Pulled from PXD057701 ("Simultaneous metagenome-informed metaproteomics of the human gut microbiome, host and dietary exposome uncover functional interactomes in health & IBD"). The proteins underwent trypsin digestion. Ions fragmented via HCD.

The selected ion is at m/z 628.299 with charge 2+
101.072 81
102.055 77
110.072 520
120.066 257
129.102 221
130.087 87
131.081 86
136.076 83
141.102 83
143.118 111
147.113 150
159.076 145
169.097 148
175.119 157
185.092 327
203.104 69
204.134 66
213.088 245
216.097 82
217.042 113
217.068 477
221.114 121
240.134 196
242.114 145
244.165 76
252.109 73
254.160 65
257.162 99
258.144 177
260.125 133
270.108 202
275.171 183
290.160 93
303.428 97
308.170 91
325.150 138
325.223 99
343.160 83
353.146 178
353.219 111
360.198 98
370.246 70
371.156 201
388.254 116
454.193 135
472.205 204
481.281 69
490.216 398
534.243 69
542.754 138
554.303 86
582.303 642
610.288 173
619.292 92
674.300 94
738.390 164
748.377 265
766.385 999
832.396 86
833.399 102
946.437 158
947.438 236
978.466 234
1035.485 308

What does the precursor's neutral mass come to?
Evaluating 2 × (m/z − 1.00728) gives 1254.583 Da.

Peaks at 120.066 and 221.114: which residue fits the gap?
gap=101.048; residue=threonine (T); residue mass=101.048

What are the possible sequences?
#1 RPGAAEPSPDGTT | 99%

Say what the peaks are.
120.07 (y(1)), 221.11 (y(2)), 490.22 (y(5)), 674.30 (y(7)), 254.16 (b(2)), 582.30 (b(6)), 766.39 (b(8)), 978.47 (b(10)), 1035.49 (b(11)), 102.06 (y(1)-H2O), 203.10 (y(2)-H2O), 260.13 (y(3)-H2O), 472.21 (y(5)-H2O), 748.38 (b(8)-H2O), 554.30 (a(6)), 738.39 (a(8)), 619.29 (parent-H2O^2+), 270.11 (internal PDG), 371.16 (internal PDGT), 454.19 (internal PSPDG)

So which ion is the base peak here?
The peak at m/z 766.385 belongs to b(8), i.e. the first 8 residues (RPGAAEPS), charge 1+.

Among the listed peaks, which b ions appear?
b2, b6, b8, b10 and b11.